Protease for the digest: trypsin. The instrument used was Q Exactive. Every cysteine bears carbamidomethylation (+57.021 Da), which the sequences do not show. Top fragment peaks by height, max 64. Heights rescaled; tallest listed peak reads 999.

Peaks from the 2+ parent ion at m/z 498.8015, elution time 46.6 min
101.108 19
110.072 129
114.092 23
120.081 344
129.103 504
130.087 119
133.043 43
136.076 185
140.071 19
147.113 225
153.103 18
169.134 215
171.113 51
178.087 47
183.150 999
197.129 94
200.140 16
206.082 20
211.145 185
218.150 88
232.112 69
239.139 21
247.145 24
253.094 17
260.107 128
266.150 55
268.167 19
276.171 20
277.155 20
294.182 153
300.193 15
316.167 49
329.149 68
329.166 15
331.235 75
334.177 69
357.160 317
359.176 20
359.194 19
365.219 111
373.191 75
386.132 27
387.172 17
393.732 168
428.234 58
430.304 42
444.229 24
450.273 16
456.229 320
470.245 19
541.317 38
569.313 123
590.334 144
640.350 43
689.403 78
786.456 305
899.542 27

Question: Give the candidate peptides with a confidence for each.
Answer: {"PLPVCVIAK": "confident"}

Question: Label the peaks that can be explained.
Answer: 183.150 is a(2), 129.103 is y(1)-H2O, 456.229 is internal-PVCV, 357.160 is internal-PVC, 786.456 is y(7), 147.113 is y(1), 169.134 is internal-PV-CO, 211.145 is b(2), 393.732 is y(7)(2+), 590.334 is y(5), 260.107 is internal-VC, 569.313 is internal-PVCVI, 130.087 is y(1)-NH3, 197.129 is internal-PV, 218.150 is y(2), 689.403 is y(6), 373.191 is internal-CVI, 331.235 is y(3), 232.112 is internal-VC-CO, 133.043 is C(cam) immonium, 640.350 is internal-PVCVIA, 430.304 is y(4), 899.542 is y(8), 444.229 is internal-CVIA, 359.176 is internal-VCV, 470.245 is internal-LPVC, 101.108 is K immonium, 450.273 is y(8)(2+), 200.140 is y(2)-H2O

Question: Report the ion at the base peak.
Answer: The ion a(2) gives the peak at m/z 183.150; it corresponds to the first 2 residues (PL), charge 1+, minus CO.

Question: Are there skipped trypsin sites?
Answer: No, none.

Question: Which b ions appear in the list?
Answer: b2.